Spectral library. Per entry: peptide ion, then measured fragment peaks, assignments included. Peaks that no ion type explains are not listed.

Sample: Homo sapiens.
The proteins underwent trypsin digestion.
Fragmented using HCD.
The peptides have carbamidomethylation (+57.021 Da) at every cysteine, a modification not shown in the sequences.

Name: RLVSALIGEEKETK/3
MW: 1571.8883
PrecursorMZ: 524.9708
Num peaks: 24
129.102 262 y1-H2O+
130.086 66 y1-NH3+
147.113 101 y1+
187.072 57 int(GE)
240.134 82 int(EK-H2O)
248.161 145 y2+
258.145 56 int(EK)
410.706 121 y7++
456.292 80 b4+
467.249 72 y8++
499.336 104 a5+
505.297 76 y4+
527.330 651 b5+
612.419 256 a6+
634.338 94 y5+
640.414 999 b6+
663.381 64 b12++
725.503 65 a7+
753.496 84 b7+
763.380 63 y6+
802.400 75 y7-H2O+
810.521 53 b8+
820.404 638 y7+
933.487 155 y8+
ID confidence: 0.99

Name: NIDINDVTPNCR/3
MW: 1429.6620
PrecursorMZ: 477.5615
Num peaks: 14
175.119 124 y1+
200.139 398 a2+
228.134 195 b2+
273.626 194 y4++
335.149 58 y2+
343.161 259 b3+
432.166 69 y3-NH3+
449.192 168 y3+
456.245 57 b4+
458.188 122 int(DIND)
529.219 92 y4-NH3+
546.245 999 y4+
647.293 352 y5+
685.315 82 b6+
ID confidence: 0.99